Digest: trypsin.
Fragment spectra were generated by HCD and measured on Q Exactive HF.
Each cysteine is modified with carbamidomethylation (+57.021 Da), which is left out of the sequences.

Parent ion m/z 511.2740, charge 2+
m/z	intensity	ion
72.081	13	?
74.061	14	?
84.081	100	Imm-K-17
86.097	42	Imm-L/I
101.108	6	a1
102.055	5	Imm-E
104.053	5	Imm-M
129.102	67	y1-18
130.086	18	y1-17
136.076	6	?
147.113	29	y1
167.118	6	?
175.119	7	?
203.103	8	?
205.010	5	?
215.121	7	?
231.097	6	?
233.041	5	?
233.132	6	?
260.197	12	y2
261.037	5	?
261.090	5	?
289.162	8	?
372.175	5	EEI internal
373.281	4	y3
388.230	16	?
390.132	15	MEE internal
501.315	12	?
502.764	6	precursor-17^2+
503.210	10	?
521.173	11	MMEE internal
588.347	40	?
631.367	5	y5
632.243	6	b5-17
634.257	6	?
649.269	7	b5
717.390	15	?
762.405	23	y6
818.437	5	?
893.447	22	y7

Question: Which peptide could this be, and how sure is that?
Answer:
- KMMEEIIK: 99%

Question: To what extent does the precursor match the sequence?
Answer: A theoretical m/z of 511.2747 puts the error at -1.3 ppm.

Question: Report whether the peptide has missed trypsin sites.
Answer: Uncut after K1; total 1.

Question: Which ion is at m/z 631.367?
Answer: The annotation at m/z 631.367 is y5, which stands for the last 5 residues (EEIIK), charge 1+.

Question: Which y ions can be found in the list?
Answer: y1, y2, y3, y5, y6 and y7.